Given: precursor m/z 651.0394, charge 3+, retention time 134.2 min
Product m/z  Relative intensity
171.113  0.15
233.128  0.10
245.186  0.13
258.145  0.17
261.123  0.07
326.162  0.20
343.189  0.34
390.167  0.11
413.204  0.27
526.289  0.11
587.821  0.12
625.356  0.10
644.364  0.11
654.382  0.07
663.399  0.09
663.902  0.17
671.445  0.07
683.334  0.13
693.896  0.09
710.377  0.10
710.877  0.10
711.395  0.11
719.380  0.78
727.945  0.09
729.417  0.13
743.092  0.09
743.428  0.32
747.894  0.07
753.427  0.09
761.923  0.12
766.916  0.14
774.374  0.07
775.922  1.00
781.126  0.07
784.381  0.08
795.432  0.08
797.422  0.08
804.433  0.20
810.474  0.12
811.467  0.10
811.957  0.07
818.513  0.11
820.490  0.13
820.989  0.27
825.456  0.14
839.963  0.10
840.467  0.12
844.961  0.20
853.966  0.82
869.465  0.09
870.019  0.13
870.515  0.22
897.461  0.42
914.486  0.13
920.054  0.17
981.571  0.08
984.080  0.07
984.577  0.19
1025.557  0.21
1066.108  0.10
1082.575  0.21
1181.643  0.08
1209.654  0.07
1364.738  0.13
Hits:
1. WRPGADTLKPSLDLVGLI 0.99
Modifications: none; Calculated mass: 1950.0938 Da; Error: +1.3 ppm; Cleavages seen: 10 of 17; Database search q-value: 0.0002; Source protein: Alkyl hydroperoxide reductase C (ahpC, A0ABV1DC59); Protein positions: 170-187; Observed mass: 1950.096 Da
Fragment annotation:
* 171.113 = internal GL
* 245.186 = y2
* 326.162 = b2-NH3
* 343.189 = b2
* 413.204 = internal PSLD
* 526.289 = internal PSLDL
* 625.356 = internal PSLDLV
* 683.334 = b6
* 710.377 = b13-H2O^2
* 710.877 = b13-H2O^2 M+1
* 719.380 = b13^2
* 766.916 = b14-H2O^2
* 775.922 = b14^2
* 784.381 = b7
* 825.456 = b15^2
* 844.961 = b16-H2O^2
* 853.966 = b16^2
* 869.465 = a8
* 897.461 = b8
* 1025.557 = b9
* 1181.643 = a11
* 1209.654 = b11

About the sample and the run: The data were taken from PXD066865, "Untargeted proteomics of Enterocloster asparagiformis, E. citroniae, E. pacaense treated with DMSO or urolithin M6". Experimental condition: material: cell lysate; treatment: vehicle (DMSO); time: 4 h. The protease used was trypsin. Measured on Orbitrap Fusion.